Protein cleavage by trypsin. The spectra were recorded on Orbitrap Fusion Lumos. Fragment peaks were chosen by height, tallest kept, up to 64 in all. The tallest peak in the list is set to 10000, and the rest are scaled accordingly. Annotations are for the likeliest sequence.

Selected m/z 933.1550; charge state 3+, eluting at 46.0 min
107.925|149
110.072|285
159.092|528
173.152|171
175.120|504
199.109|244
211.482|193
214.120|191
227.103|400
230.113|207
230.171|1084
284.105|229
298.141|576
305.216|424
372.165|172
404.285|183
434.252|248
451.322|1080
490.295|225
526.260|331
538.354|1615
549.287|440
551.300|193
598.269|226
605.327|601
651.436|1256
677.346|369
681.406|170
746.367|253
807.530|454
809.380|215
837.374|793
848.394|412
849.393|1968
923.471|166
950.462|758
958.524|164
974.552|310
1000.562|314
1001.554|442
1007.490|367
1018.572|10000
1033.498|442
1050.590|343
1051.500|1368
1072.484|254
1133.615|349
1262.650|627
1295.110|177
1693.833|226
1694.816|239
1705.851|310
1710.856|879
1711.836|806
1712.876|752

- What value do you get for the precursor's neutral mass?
  2796.443 Da, i.e. (m/z − 1.00728) × 3.

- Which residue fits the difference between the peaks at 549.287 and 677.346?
  The spacing comes out at 128.059. That corresponds to glutamine (Q), residue mass 128.059.

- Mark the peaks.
  m/z 159.092: imm(W)
m/z 298.141: internal PEA
m/z 305.216: whole tag
m/z 372.165: internal AWN
m/z 451.322: y(1)
m/z 538.354: y(2)
m/z 549.287: b(2)
m/z 598.269: internal PEAWN
m/z 651.436: y(3)
m/z 677.346: b(3)
m/z 807.530: y(5)
m/z 809.380: a(4)
m/z 837.374: b(4)
m/z 950.462: b(5)
m/z 1033.498: b(6)-H2O
m/z 1051.500: b(6)

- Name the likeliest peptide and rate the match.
  [TMTpro]-EDQC[Carbamidomethyl]LTPEAWNVDQGVISK[TMTpro]
Posterior probability: 99%